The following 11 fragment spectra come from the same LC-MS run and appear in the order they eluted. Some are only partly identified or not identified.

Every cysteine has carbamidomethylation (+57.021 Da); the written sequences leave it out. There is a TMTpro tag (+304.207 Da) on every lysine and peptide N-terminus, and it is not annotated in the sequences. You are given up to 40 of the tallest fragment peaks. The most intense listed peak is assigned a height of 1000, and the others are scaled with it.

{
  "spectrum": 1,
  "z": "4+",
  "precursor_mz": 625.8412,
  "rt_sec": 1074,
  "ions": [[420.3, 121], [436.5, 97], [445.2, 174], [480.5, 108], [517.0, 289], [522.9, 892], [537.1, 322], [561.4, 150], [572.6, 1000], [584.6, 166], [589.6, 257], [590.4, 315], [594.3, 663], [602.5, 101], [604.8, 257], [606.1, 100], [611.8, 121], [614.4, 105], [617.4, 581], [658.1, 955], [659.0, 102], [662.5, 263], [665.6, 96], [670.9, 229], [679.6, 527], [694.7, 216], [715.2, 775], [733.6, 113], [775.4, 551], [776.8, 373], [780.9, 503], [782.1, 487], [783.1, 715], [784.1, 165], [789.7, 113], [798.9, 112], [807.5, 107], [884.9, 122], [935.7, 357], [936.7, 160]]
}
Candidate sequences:
1) DLSISDHNGNPSAPPSKR (99%)
Elemental formula: C94[13C]14H176N28[15N]4O35
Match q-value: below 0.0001
From protein: Protein FAM53B (FAM53B, Q14153)
Residues: 95-112
Precursor neutral mass: 2499.336 Da
Peak identities:
420.3  b1
480.5  y6++
522.9  y12+++
537.1  b7++
572.6  y8++
658.1  y10++
679.6  b10++
694.7  y17+++ or y3
715.2  y11++
733.6  b4
884.9  y14++

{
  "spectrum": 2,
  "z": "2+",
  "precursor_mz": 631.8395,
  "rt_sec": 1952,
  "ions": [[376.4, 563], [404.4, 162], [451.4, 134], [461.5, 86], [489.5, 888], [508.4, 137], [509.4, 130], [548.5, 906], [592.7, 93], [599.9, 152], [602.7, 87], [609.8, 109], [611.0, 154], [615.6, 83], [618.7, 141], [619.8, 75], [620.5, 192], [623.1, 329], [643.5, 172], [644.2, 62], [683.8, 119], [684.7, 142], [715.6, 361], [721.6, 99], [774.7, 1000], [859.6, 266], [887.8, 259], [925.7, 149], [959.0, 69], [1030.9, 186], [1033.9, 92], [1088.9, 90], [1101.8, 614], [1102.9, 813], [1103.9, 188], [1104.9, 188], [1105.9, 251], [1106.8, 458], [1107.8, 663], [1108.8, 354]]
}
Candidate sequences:
1) VSETFGYR (90%)
Elemental formula: C51[13C]7H88N12[15N]2O17
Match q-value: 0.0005
From protein: Serine-protein kinase ATM (ATM, Q13315)
Residues: 1197-1204
Precursor neutral mass: 1261.664 Da
Peak identities:
376.4  a1
404.4  b1
592.7  a3
620.5  b3
623.1  prec-H2O++
643.5  y5
721.6  b4
859.6  y7
925.7  b6
1088.9  b7

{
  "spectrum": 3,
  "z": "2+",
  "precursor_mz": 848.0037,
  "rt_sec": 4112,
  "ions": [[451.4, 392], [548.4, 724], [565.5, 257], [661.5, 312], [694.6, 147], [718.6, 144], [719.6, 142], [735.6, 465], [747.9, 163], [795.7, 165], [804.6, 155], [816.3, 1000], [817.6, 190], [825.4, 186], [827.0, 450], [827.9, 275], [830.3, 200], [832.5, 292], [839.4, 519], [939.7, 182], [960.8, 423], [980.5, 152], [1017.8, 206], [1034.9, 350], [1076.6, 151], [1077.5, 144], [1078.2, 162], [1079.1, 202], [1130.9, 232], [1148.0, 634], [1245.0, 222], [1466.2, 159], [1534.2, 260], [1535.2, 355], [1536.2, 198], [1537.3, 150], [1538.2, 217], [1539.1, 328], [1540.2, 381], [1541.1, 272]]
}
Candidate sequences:
1) AGDLGEIGLNK (99%)
Elemental formula: C62[13C]14H129N15[15N]4O23
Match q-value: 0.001
From protein: G patch domain-containing protein 1 (GPATCH1, Q9BRR8)
Residues: 265-275
Precursor neutral mass: 1693.993 Da
Peak identities:
451.4  y1
548.4  b3
565.5  y2
661.5  b4
718.6  b5
735.6  y4
839.4  prec-H2O++
960.8  b7
1017.8  b8
1034.9  y7
1130.9  b9
1148.0  y8
1245.0  b10

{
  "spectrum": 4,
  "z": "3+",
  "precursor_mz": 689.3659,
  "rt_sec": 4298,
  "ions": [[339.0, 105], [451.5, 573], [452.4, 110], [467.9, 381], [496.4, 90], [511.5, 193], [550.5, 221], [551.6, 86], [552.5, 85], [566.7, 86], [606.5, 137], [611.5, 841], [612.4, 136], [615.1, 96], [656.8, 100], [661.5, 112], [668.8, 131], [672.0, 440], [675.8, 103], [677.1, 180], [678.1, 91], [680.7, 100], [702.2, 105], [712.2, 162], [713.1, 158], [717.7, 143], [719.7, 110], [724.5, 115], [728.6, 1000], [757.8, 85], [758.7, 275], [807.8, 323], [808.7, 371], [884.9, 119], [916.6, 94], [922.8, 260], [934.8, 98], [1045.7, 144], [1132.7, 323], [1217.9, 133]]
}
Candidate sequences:
1) DYSM[+15.9949]VESPLICK (99%)
Elemental formula: C78[13C]14H150N16[15N]4O28S2
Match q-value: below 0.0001
From protein: SEC14-like protein 1 (SEC14L1, Q92503)
Residues: 604-615
Precursor neutral mass: 2065.076 Da
Peak identities:
451.5  y1
452.4  y1 iso1
467.9  y5++
511.5  y6++
606.5  b8-H2O++
611.5  y2
612.4  y2 iso1
672.0  b9++
719.7  b10-H2O++
724.5  y3
728.6  b10++
808.7  b11++
916.6  b5 or y5-H2O
934.8  y5
1045.7  b6
1132.7  b7

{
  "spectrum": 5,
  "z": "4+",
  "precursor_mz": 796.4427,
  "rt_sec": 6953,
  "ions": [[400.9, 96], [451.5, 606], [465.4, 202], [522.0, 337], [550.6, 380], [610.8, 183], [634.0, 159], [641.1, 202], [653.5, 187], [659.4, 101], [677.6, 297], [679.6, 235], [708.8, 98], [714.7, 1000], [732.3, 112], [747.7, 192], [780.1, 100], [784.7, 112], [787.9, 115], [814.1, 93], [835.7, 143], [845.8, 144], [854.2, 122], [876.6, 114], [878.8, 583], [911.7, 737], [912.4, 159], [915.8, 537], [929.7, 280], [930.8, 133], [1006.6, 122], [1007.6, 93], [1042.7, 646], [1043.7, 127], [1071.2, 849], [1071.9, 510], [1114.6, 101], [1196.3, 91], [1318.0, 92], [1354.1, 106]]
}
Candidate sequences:
1) NYAFEIPDVPEKSEYLEVK (99%)
Elemental formula: C129[13C]21H231N25[15N]6O43
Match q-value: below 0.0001
From protein: DNA polymerase alpha catalytic subunit (POLA1, P09884)
Residues: 438-456
Precursor neutral mass: 3181.742 Da
Peak identities:
400.9  b4++
451.5  y1
465.4  b5++
522.0  b6++
550.6  y2
610.8  y10+++
653.5  b3
677.6  b9++
679.6  y3
714.7  y13+++
915.8  y10++
929.7  b5
930.8  b5 iso1
1006.6  b12++
1042.7  b6
1043.7  b6 iso1
1071.2  y13++
1114.6  b14++
1196.3  b15++

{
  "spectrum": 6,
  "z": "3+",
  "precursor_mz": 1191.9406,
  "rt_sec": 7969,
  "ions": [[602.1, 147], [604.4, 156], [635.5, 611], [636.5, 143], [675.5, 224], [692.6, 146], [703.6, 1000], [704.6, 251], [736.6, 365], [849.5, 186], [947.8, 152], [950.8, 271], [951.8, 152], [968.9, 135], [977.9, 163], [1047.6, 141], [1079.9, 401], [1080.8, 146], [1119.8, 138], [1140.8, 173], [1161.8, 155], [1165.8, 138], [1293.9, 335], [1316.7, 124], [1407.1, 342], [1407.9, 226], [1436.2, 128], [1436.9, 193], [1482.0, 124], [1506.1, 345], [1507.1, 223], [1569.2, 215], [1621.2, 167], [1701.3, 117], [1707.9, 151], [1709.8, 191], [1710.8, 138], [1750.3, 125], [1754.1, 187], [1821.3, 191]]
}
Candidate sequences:
1) GQGGVPFSCVIVDEAGQSCEIETLTPLIHR (99%)
Elemental formula: C148[13C]7H250N40[15N]2O50S2
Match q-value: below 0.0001
From protein: Probable helicase senataxin (SETX, Q7Z333)
Residues: 2169-2198
Precursor neutral mass: 3572.800 Da
Peak identities:
604.4  b4
635.5  y5
636.5  y5 iso1
703.6  b5
704.6  b5 iso1
736.6  y6
947.8  b7
950.8  y8
951.8  y8 iso1
968.9  y17-H2O++
977.9  y17++
1079.9  y9
1080.8  y9 iso1
1293.9  b10
1407.1  b11
1407.9  b11 iso1
1482.0  y12
1506.1  b12
1507.1  b12 iso1
1569.2  y13
1621.2  b13
1750.3  b14
1754.1  y15
1821.3  b15

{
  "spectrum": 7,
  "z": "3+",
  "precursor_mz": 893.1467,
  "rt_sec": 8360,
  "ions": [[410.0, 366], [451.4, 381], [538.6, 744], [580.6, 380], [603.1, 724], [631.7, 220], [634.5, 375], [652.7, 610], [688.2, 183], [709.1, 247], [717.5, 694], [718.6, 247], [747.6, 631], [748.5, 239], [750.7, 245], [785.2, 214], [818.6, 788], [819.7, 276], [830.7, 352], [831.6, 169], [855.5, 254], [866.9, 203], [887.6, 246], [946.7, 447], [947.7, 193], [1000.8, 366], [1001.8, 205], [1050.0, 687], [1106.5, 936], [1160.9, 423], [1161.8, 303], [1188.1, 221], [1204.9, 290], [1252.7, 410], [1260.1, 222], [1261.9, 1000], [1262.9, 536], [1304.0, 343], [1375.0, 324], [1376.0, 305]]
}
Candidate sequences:
1) TIDIAQEEVLTCLGIHLYER (99%)
Elemental formula: C112[13C]7H194N28[15N]2O37S
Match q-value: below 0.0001
From protein: Gametogenetin-binding protein 2 (GGNBP2, Q9H3C7)
Residues: 290-309
Precursor neutral mass: 2676.418 Da
Peak identities:
580.6  y4
631.7  y10++
634.5  b3
688.2  y11++
709.1  b10++
717.5  y5
718.6  y5 iso1
750.7  b11-H2O++
818.6  b5
819.7  b5 iso1
830.7  y6
831.6  y6 iso1
866.9  y14++
946.7  b6
947.7  b6 iso1
1000.8  y8
1001.8  y8 iso1
1050.0  b16++
1106.5  b17++
1160.9  y9
1161.8  y9 iso1
1188.1  b18++
1204.9  b8
1261.9  y10
1262.9  y10 iso1
1304.0  b9
1375.0  y11
1376.0  y11 iso1

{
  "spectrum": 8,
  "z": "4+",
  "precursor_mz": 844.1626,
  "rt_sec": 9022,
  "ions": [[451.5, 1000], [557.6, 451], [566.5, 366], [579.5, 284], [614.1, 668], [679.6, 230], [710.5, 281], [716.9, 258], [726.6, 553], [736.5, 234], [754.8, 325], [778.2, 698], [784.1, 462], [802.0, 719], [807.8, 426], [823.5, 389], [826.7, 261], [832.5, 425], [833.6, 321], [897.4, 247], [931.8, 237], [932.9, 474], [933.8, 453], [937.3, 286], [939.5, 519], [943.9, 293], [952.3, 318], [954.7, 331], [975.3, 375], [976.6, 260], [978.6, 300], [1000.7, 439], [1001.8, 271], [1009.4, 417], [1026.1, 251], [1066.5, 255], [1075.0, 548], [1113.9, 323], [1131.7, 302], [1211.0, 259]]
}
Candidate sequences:
1) ATDFFGGILMNNTTDVEM[+15.9949]AAIDCDK (75%)
2) ATDFFGGILM[+15.9949]NNTTDVEMAAIDCDK (15%)
The doubt is over which residue is modified.
From protein: Protein transport protein Sec24D (SEC24D, O94855)
Residues: 701-725
Precursor neutral mass: 3372.621 Da
Peak identities under the best match:
451.5  y1
566.5  y2
679.6  b10++
726.6  y3
736.5  y10++ or b11++
952.3  y14++ or b15++
954.7  y5
1000.7  b7
1009.4  y15++
1066.5  b17++
1113.9  b8
1211.0  b20++

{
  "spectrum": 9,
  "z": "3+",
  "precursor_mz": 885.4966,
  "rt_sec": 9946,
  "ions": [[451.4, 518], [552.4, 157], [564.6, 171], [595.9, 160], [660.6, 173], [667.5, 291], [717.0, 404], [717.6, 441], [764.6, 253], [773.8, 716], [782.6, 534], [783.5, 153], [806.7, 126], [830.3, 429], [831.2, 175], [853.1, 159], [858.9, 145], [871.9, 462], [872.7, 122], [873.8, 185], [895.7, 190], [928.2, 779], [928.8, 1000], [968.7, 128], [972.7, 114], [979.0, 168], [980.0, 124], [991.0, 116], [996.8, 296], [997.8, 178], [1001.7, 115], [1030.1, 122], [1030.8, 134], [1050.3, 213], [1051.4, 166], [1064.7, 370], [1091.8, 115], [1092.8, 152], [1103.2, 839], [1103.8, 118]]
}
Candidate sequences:
1) LSDNAQSAVEILLTIDDTK (90%)
Elemental formula: C103[13C]14H198N24[15N]4O40
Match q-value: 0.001
From protein: Serine/threonine-protein kinase greatwall (MASTL, Q96GX5)
Residues: 804-822
Precursor neutral mass: 2653.468 Da
Peak identities:
451.4  y1
552.4  y2
595.9  b9++
660.6  b10++
667.5  y3
717.0  b11++
764.6  b12-H2O++ or y4-H2O
773.8  b12++
782.6  y4
783.5  y4 iso1
830.3  b13++
895.7  y5
928.2  b15-H2O++
996.8  y6
997.8  y6 iso1
1091.8  b8 or y7-H2O

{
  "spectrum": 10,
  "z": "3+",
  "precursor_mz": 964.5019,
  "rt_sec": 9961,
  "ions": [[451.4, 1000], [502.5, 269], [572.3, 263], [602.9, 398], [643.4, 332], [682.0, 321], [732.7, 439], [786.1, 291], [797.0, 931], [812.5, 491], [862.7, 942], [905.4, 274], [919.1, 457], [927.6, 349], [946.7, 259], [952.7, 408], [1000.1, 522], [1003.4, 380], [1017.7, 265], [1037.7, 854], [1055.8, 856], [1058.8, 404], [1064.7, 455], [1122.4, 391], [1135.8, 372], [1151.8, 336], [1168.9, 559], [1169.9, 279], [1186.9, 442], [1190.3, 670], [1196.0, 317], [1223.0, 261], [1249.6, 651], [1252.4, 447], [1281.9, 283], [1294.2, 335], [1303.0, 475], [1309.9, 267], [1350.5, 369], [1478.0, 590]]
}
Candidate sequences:
1) TISESELSASATELLQDYM[+15.9949]LTLR (99%)
Elemental formula: C118[13C]7H208N28[15N]2O45S
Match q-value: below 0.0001
From protein: Cerebral cavernous malformations 2 protein (CCM2, Q9BSQ5)
Residues: 285-307
Precursor neutral mass: 2890.484 Da
Peak identities:
502.5  y4
682.0  b11-H2O++
732.7  b12-H2O++
797.0  b13-H2O++
812.5  y6
862.7  b14++
905.4  y16-H2O++
919.1  b15++
927.6  y7
1055.8  y8
1064.7  b7
1122.4  b18++
1151.8  b8
1168.9  y9
1169.9  y9 iso1
1186.9  b19-H2O++ or y21++
1196.0  b19++
1252.4  b20++
1281.9  y10
1303.0  b21++
1309.9  b10
1350.5  b22-H2O++

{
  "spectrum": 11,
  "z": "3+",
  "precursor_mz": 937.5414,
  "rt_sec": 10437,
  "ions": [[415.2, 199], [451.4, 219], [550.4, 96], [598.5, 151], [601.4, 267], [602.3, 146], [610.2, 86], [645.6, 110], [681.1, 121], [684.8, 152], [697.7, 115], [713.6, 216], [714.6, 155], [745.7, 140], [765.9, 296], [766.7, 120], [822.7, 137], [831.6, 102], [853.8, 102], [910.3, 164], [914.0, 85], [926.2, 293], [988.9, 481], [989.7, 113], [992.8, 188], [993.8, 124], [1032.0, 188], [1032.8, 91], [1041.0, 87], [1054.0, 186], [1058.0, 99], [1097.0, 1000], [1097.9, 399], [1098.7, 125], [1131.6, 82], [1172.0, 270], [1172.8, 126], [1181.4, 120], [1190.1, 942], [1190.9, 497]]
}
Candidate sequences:
1) ALEGTLSELAAETDLPVVFVK (90%)
Elemental formula: C116[13C]14H214N24[15N]4O39
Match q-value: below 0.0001
From protein: Thioredoxin reductase 1, cytoplasmic (TXNRD1, Q16881)
Residues: 106-126
Precursor neutral mass: 2809.602 Da
Peak identities:
451.4  y1
550.4  y2
645.6  b10++
681.1  b11++
697.7  y3
745.7  b12++
853.8  y13++ or b14++
910.3  b15++
992.8  y6
993.8  y6 iso1
1058.0  b18++
1097.0  y18++

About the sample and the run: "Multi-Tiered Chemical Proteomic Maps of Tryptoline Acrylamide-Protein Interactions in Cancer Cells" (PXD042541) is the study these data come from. The biological material was derived from Homo sapiens. Recorded for this sample: strain: Ramos; material: cells. Proteolysis was carried out with trypsin. Fragmentation was carried out by CID. MS2 resolution: low (0.5 m/z tolerance).